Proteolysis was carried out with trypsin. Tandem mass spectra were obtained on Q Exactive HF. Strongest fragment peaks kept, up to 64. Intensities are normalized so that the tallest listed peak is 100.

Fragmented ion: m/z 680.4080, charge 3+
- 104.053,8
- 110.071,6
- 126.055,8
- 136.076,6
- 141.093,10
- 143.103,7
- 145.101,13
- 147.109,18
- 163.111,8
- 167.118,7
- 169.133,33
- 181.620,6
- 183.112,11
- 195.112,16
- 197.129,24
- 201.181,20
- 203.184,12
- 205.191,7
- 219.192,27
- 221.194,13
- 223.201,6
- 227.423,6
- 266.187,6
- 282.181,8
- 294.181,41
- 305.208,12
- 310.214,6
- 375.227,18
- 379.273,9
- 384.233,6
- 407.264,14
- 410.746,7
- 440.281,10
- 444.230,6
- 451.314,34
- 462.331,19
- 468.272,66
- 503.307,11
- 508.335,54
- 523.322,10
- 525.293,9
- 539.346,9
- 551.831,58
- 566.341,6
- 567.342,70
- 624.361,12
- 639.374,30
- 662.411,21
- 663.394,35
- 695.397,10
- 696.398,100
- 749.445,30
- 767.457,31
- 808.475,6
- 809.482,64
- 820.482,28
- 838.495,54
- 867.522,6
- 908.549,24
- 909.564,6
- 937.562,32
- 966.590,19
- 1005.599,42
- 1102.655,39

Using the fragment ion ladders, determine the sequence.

The neutral mass of the precursor (m/z 680.4080, 3+) is 2038.202 Da.

The y-ion series, read from the C-terminus, with a start of 19.018 (water plus a proton):
y1 451.314: +432.296 = K(+304.21)
y2 639.374: +188.060 = M(+57.02)
y3 696.398: +57.024 = G
y4 809.482: +113.084 = L/I
y5 908.549: +99.067 = V
y6 1005.599: +97.050 = P
y7 1102.655: +97.056 = P
What is left from the last y ion to MH+: 936.55 = a gap that this step does not resolve

From the N-terminus, the b series, with one proton (1.007) as its origin:
b1 468.272: +467.265 = Y with the terminal +304.21
b2 567.342: +99.070 = V
b4 767.457: +200.115 = perhaps L/I + S, or T + V (order unknown)
b5 838.495: +71.038 = A
b6 937.562: +99.067 = V

Partial sequence: [iTRAQ8plex]-YV{200.115}AVPPVLGM[Carbamidomethyl]K[iTRAQ8plex]. Leu and Ile weigh the same, so both are written L.

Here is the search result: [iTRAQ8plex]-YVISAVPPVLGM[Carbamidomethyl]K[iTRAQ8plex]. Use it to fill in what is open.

200.115 Da is IS, whose residues add up to 200.116.
The whole peptide comes to 2038.211 Da, against 2038.202 measured.

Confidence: 0.90
Ions assigned: 696.398 is y3 | 567.342 is b2 | 468.272 is b1 | 809.482 is y4 | 551.831 is y7++ | 838.495 is b5 | 1005.599 is y6 | 294.181 is int VPP | 1102.655 is y7 | 451.314 is y1 | 169.133 is int VP-CO | 937.562 is b6 | 767.457 is b4 | 749.445 is b4-H2O | 639.374 is y2 | 820.482 is b5-H2O | 197.129 is int VP | 908.549 is y5 | 662.411 is b3-H2O | 195.112 is int PP | 407.264 is int PPVL | 503.307 is y6++ | 440.281 is a1 | 539.346 is a2 | 104.053 is imm M | 167.118 is int PP-CO | 136.076 is imm Y | 909.564 is a6